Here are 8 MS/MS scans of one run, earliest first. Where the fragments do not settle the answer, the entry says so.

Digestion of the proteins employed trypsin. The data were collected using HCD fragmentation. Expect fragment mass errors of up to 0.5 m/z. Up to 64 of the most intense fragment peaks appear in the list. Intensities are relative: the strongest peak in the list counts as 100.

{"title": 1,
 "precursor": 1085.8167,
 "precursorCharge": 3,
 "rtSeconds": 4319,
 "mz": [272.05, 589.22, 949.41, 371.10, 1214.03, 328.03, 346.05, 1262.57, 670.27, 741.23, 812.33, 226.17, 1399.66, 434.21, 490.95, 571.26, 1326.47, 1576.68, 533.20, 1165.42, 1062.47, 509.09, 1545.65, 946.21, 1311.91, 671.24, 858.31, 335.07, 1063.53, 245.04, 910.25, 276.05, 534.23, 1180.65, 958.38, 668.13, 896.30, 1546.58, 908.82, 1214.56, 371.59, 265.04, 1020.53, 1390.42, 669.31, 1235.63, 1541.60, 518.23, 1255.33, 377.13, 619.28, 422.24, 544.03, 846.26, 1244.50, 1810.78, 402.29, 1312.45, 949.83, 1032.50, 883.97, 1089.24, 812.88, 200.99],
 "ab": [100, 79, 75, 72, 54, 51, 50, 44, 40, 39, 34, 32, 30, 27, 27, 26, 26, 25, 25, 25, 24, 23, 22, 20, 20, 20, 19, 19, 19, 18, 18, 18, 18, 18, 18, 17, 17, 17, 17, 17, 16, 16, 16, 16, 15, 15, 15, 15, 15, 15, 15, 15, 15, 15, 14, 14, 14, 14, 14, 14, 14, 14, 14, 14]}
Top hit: (carb)-VEVYYDGQWGTVC(cam)DDDFTIHAAHVVC(cam)R (prob. 85%) or something else (prob. 15%)
Error: +3.0 ppm
Annotation: 272.05 = b(2), 335.07 = y(2), 371.10 = b(3), 434.21 = y(3), 533.20 = y(4), 670.27 = y(5), 671.24 = y(5) 13C, 741.23 = y(6), 812.33 = y(7), 858.31 = b(14) 2+, 908.82 = y(15) 2+, 949.41 = y(8), 958.38 = y(16) 2+, 1062.47 = y(9), 1063.53 = y(9) 13C, 1165.42 = b(9)-H2O, 1541.60 = b(26) 2+

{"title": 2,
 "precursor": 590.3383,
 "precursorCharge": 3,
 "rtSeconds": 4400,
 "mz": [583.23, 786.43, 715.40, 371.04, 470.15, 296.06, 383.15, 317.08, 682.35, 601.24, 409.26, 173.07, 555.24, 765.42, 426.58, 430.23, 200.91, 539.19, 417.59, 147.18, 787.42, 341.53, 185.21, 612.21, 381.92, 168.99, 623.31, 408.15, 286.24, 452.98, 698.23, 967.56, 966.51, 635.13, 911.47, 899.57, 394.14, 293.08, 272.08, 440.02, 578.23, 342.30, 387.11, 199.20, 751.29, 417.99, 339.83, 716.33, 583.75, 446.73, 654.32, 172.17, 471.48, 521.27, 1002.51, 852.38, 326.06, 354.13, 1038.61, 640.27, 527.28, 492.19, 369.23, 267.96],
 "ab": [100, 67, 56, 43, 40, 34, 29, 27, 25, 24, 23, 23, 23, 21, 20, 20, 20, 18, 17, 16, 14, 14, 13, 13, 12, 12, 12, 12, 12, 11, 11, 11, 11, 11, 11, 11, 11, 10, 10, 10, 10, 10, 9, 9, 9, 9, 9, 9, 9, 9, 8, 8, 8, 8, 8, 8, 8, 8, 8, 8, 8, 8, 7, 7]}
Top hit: (carb)-MPVVLVTSLANGNLGIK (prob. 85%) or something else (prob. 15%)
Error: +0.8 ppm
Annotation: 147.18 = y(1), 272.08 = b(2), 317.08 = y(3), 354.13 = b(3)-NH3, 371.04 = b(3), 394.14 = y(8) 2+, 430.23 = y(4), 470.15 = b(4), 492.19 = b(9) 2+, 527.28 = y(5)-NH3, 583.23 = b(5), 601.24 = y(6), 682.35 = b(6), 698.23 = y(7)-NH3, 715.40 = y(7), 716.33 = y(7) 13C, 765.42 = b(7)-H2O, 786.43 = y(8), 787.42 = y(8) 13C, 852.38 = b(8)-H2O, 899.57 = y(9)

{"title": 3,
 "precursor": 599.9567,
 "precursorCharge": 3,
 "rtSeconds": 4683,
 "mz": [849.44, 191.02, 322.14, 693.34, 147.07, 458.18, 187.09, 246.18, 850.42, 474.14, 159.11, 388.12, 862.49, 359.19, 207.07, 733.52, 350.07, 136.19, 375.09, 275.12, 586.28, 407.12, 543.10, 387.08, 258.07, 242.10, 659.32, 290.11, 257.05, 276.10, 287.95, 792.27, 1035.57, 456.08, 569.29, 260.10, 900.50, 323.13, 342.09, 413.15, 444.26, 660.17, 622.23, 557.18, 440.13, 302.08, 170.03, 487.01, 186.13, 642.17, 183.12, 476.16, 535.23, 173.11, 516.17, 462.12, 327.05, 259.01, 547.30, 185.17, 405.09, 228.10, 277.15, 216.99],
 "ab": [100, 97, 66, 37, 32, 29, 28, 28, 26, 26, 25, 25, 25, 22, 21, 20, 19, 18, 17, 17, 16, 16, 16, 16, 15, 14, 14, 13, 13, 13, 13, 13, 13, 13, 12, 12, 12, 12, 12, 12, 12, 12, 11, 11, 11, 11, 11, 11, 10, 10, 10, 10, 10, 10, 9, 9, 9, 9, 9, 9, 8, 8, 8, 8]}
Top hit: N(deam)GDGEVSFEEFQVLVK (prob. 98%)
Error: +0.8 ppm
Annotation: 147.07 = y(1), 173.11 = b(2), 246.18 = y(2), 260.10 = a(3), 327.05 = b(4)-H2O, 359.19 = y(3), 456.08 = b(5)-H2O, 458.18 = y(4), 474.14 = b(5), 586.28 = y(5), 642.17 = b(7)-H2O, 733.52 = y(6), 862.49 = y(7)

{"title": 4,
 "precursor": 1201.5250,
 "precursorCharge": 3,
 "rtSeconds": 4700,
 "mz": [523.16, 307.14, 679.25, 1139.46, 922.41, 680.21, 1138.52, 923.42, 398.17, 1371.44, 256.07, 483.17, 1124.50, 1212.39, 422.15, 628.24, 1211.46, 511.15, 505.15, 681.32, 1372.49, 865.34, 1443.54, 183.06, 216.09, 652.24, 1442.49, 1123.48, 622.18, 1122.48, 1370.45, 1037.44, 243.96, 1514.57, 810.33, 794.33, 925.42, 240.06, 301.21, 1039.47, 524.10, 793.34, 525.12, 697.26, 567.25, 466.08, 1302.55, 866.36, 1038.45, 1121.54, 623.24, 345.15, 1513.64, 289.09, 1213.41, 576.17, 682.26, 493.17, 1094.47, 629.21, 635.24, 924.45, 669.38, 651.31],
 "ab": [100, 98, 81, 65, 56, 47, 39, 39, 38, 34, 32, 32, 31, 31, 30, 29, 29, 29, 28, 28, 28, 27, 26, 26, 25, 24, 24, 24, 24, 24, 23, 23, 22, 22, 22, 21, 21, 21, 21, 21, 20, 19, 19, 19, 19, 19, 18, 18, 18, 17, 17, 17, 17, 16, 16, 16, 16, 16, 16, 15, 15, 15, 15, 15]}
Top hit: (cam)-GEGPIWLDNVYC(cam)TGGEATLAAC(cam)SSNGWGVTDC(cam)K (prob. 75%) or something else (prob. 25%)
Annotation: 216.09 = a(2), 243.96 = b(2), 256.07 = b(5) 2+, 289.09 = y(2)-H2O, 301.21 = b(3), 307.14 = y(2), 398.17 = b(4), 422.15 = y(3), 493.17 = b(5)-H2O, 505.15 = y(4)-H2O, 511.15 = b(5), 523.16 = y(4), 524.10 = y(4) 13C, 622.18 = y(5), 651.31 = b(11) 2+, 679.25 = y(6), 680.21 = y(6) 13C, 697.26 = b(6), 810.33 = b(7), 865.34 = y(7), 866.36 = y(7) 13C, 922.41 = y(8), 923.42 = y(8) 13C, 925.42 = b(8), 1039.47 = b(9), 1121.54 = b(10)-NH3, 1123.48 = y(10), 1138.52 = b(10), 1370.45 = y(12), 1443.54 = b(12)-H2O

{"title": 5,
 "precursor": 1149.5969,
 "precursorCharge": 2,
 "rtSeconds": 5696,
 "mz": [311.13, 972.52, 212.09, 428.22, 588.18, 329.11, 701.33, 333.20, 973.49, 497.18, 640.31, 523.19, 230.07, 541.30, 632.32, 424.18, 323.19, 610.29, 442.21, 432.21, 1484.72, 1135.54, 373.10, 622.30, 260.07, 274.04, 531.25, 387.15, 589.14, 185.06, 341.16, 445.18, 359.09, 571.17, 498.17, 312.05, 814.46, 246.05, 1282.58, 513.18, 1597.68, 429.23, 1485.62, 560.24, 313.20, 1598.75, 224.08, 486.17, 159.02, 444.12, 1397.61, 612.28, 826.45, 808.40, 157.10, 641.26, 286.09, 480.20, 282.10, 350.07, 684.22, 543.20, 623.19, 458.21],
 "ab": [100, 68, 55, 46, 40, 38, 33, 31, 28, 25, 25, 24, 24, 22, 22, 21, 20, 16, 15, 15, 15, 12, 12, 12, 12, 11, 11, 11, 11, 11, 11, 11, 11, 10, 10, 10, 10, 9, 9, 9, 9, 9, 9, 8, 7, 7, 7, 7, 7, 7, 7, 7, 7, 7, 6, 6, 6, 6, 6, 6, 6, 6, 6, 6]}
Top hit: (cam)-ATVVC(cam)LISDFYPGSVTVVWK (prob. 75%) or something else (prob. 25%)
Annotation: 159.02 = Imm-W, 212.09 = b(2)-H2O, 230.07 = b(2), 311.13 = b(3)-H2O, 329.11 = b(3), 333.20 = y(2), 428.22 = b(4), 429.23 = b(4) 13C, 432.21 = y(3), 513.18 = y(4)-H2O, 531.25 = y(4), 560.24 = a(5), 571.17 = b(5)-NH3, 588.18 = b(5), 589.14 = b(5) 13C, 632.32 = y(5), 684.22 = b(6)-NH3, 701.33 = b(6), 814.46 = b(7), 972.52 = y(9), 973.49 = y(9) 13C, 1135.54 = y(10), 1282.58 = y(11), 1397.61 = y(12), 1484.72 = y(13), 1485.62 = y(13) 13C, 1597.68 = y(14), 1598.75 = y(14) 13C

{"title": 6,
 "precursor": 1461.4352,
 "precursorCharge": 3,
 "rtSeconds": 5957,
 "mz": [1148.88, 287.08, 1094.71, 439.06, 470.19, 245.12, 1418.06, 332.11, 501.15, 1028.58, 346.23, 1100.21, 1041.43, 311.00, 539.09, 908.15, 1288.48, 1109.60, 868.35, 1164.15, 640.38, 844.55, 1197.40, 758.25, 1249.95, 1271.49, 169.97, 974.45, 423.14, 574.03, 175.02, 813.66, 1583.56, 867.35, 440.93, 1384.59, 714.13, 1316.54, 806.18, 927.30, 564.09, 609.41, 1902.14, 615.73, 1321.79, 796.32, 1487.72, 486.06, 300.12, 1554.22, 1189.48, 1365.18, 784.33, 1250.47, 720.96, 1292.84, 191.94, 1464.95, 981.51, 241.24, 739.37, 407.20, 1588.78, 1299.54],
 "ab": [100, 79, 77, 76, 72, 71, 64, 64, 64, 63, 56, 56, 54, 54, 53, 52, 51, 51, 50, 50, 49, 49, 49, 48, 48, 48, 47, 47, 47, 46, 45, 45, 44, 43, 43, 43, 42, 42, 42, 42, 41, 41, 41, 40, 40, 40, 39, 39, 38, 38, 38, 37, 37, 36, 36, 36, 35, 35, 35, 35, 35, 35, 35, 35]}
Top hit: no reliable match

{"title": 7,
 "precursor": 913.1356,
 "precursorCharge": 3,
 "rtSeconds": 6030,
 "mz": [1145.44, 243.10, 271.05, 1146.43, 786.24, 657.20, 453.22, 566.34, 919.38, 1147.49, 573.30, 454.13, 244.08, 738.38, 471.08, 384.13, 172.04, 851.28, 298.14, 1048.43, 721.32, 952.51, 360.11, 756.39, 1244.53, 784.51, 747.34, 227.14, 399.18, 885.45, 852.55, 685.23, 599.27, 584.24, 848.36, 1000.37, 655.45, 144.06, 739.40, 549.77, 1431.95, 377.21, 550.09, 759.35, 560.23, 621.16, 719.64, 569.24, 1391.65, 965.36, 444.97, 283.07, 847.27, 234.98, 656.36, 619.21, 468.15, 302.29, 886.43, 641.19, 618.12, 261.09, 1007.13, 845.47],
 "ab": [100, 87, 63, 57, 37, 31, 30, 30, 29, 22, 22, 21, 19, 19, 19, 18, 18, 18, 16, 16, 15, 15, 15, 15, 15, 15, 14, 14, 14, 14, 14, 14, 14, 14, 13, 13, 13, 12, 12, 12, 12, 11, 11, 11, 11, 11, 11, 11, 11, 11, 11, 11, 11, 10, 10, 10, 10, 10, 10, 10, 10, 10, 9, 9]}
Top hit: (cam)-NVLSIATITFTQFVPEATEEEVNK (prob. 75%) or something else (prob. 25%)
Annotation: 144.06 = a(1), 172.04 = b(1), 243.10 = a(2) or y(2)-H2O, 261.09 = y(2), 271.05 = b(2), 360.11 = y(3), 384.13 = b(3), 453.22 = b(4)-H2O, 566.34 = b(5)-H2O, 573.30 = y(10) 2+, 584.24 = b(5), 618.12 = y(5), 655.45 = b(6), 738.38 = b(7)-H2O or b(13)-H2O 2+, 747.34 = y(6) or b(13) 2+, 756.39 = b(7), 845.47 = b(15) 2+, 848.36 = y(7), 919.38 = y(8), 952.51 = b(9)-H2O, 1048.43 = y(9), 1145.44 = y(10), 1146.43 = y(10) 13C, 1244.53 = y(11), 1391.65 = y(12)

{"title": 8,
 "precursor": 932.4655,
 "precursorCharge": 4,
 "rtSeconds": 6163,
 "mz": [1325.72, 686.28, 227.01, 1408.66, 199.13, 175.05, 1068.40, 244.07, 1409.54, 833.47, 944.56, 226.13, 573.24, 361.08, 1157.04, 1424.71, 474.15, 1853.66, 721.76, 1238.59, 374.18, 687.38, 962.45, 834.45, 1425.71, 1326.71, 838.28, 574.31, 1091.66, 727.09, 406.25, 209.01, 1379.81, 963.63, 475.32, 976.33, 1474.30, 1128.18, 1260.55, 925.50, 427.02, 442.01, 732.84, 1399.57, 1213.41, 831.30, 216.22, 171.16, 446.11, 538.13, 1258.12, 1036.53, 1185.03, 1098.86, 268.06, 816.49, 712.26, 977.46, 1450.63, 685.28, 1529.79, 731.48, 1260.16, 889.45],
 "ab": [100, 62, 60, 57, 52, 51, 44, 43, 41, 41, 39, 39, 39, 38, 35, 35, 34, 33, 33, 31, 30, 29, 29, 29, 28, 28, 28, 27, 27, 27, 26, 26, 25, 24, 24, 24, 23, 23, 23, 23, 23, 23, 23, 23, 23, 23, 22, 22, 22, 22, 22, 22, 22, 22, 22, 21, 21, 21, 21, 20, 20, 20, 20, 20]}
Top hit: DQPTID(cam)EIFQDLDTNKDKEVSFEEFIVLVSR (prob. 45%) or DQPTIDE(cam)IFQDLDTNKDKEVSFEEFIVLVSR (prob. 15%) or something else (prob. 40%)
Annotation, taking the likeliest candidate: 171.16 = b(3) 2+, 175.05 = y(1), 227.01 = b(2)-NH3, 244.07 = b(2), 361.08 = y(3), 442.01 = b(4), 474.15 = y(4), 538.13 = b(5)-NH3, 573.24 = y(5), 686.28 = y(6), 687.38 = y(6) 13C, 727.09 = b(6), 816.49 = y(7)-NH3, 833.47 = y(7), 838.28 = b(7)-H2O, 962.45 = y(8), 1091.66 = y(9), 1128.18 = y(19) 2+, 1185.03 = y(20) 2+ or b(30) 3+, 1238.59 = y(10), 1325.72 = y(11), 1326.71 = y(11) 13C, 1379.81 = y(23) 2+, 1424.71 = y(12), 1425.71 = y(12) 13C